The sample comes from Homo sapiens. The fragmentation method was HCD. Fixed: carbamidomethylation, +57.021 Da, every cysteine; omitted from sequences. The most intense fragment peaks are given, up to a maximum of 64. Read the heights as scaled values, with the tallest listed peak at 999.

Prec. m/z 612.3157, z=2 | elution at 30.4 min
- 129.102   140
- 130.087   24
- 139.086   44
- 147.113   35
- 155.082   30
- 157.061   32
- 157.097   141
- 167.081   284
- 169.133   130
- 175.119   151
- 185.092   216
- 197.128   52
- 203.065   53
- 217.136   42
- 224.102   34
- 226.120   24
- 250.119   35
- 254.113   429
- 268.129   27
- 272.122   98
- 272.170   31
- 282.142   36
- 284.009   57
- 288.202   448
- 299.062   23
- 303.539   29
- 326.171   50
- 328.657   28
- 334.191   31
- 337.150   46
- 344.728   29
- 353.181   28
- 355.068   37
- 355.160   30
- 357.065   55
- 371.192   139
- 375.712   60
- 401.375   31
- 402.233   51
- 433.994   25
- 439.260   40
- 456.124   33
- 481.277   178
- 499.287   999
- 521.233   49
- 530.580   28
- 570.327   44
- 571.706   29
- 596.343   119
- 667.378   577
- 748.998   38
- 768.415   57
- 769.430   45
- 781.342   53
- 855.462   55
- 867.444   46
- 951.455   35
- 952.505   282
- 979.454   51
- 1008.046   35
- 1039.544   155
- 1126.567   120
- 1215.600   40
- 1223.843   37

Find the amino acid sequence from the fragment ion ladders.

Taking the precursor at m/z 612.3157 with its charge of 2+, we get a neutral mass of 1222.617 Da.

y-ion series, C-terminus onward, starting at 19.018 (water plus a proton):
y1 147.113: +128.095 = K
y(n) 402.233: +255.120 = an unassigned stretch
y(n) 499.287: +97.054 = P
y(n) 570.327: +71.040 = A
y(n) 667.378: +97.051 = P
y(n) 768.415: +101.037 = T
y(n) 855.462: +87.047 = S
y(n) 952.505: +97.043 = P
y(n) 1039.544: +87.039 = S
y(n) 1126.567: +87.023 = S
Whole peptide (MH+) minus the last y ion: 97.06 = P

b series | from N-terminus | start H+ (1.007):
b2 185.092: +184.085 = a gap that may be P + S (this step gives no order)
b3 272.122: +87.030 = S

Putting the steps together: PSSPSTPAP[gap 255.120]K. This is not a full sequence.

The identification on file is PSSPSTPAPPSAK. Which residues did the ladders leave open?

PSA accounts for the 255.120 gap (calc. 255.122).
The peptide's calculated mass is 1222.619 Da.

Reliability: almost certain
Matched peaks:
ion	m/z
y1-H2O	129.102
y1-NH3	130.087
y1	147.113
a2	157.097
b2-H2O	167.081
b2	185.092
b3-H2O	254.113
b3	272.122
internal-PPS	282.142
y7^2	334.191
internal-APPS	353.181
y8-H2O^2	375.712
y4	402.233
y5-H2O	481.277
y5	499.287
y6	570.327
y7	667.378
y8	768.415
y9	855.462
y10	952.505
y11	1039.544
y12	1126.567